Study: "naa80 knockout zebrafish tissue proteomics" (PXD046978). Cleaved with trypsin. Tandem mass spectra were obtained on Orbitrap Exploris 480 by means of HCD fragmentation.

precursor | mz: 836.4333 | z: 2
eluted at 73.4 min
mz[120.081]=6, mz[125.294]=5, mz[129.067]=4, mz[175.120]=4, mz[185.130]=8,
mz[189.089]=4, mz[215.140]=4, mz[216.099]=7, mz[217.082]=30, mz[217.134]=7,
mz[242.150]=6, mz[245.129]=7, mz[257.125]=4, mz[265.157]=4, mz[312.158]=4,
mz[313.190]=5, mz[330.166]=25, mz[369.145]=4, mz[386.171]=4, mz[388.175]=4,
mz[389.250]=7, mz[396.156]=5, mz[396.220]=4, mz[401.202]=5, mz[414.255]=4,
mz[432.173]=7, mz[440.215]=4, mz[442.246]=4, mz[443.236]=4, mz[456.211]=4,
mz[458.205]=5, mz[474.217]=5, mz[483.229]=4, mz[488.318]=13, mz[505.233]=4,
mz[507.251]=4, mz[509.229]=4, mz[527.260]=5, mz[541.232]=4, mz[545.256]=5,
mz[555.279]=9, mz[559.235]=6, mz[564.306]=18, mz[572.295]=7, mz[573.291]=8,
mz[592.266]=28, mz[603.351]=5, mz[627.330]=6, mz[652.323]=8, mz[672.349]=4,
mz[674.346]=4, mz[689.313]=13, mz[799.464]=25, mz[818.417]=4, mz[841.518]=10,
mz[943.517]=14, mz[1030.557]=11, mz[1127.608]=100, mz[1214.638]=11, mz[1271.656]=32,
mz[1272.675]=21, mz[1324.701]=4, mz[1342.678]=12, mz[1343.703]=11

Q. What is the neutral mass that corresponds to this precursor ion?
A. Neutral mass: 1670.852 Da; formula: (m/z − 1.00728) × 2.

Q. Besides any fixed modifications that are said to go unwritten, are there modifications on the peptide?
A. No modification to report.

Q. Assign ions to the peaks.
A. 1127.608 y11; 1271.656 y13; 217.082 b2; 799.464 y7; 330.166 b3; 564.306 y11²⁺; 943.517 y9; 488.318 y4; 1030.557 y10; 1214.638 y12; 185.130 internal-IA; 389.250 y3; 216.099 internal-AGS; 242.150 internal-IAG; 627.330 y13-H2O²⁺; 545.256 b6; 401.202 b4; 603.351 y5; 129.067 internal-AG; 175.120 y1; 189.089 a2; 215.140 internal-TI; 312.158 b3-H2O; 440.215 b5-H2O

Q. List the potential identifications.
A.
1. SEIAGSPSGSPVDVTIR, very high, 99%

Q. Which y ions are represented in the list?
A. y1, y3, y4, y5, y7, y9, y10, y11, y12 and y13.

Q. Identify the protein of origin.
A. Uncharacterized protein LOC100101650 precursor (a2m3b, F1QIP9), residues 728 to 744.

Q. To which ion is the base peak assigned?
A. m/z 1127.608 is due to y11, that is, the last 11 residues (PSGSPVDVTIR), charge 1+.

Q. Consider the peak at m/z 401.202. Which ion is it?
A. The identity of the m/z 401.202 peak is b4: the first 4 residues (SEIA), charge 1+.